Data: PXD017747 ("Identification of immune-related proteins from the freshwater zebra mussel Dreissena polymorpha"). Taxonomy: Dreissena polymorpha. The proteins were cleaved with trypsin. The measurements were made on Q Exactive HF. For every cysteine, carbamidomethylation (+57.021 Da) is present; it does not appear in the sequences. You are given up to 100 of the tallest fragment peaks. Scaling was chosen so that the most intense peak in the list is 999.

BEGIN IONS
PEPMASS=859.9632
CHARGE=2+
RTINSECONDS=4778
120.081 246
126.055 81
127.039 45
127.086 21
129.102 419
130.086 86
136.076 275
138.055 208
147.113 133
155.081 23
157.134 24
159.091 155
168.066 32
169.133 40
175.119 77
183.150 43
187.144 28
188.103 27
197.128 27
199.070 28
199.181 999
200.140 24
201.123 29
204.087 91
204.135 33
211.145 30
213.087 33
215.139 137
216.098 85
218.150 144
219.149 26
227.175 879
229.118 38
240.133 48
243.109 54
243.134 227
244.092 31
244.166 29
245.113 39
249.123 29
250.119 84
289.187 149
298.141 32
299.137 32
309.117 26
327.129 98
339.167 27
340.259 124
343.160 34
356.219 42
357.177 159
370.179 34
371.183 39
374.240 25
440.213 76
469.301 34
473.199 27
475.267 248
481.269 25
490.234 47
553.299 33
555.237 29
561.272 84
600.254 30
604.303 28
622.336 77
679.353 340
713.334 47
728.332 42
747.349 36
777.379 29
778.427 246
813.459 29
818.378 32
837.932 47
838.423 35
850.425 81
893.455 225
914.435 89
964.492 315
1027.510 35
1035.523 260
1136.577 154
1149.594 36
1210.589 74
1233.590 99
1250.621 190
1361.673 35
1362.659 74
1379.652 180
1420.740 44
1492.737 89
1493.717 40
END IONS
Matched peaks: y1 +K = 147.11, y2 +A = 218.15, y3 +A = 289.19, y4 +W = 475.27, y5 +F = 622.34, y6 +G = 679.35, y7 +V = 778.43, y8 +D = 893.46, y9 +A = 964.49, y10 +A = 1035.52, y11 +T = 1136.58, y12 +N = 1250.62, y13 +E = 1379.65, y14 +I = 1492.74, b2 +LI = 227.18, b3 +I = 340.26, b4 +E = 469.30, y1-H2O = 129.10, y1-NH3 = 130.09, y2-H2O = 200.14, y2-NH3 = 201.12, y12-NH3 = 1233.59, a2 = 199.18, int NT-CO = 188.10, int IE-CO = 215.14, int NT = 216.10, int IE = 243.13, int EN = 244.09, int IEN-H2O = 339.17, int ADVG = 343.16, int IIE = 356.22, int IEN = 357.18, immonium F = 120.08, immonium W = 159.09
Putative peptide: LIIENTAADVGFWAAK, probability 0.99
Elemental formula: C80H123N19O23; Intensity explained: 69%; Bonds covered: 14 of 15; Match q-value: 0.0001; Organism: Dreissena polymorpha; Order not shown by the fragments: none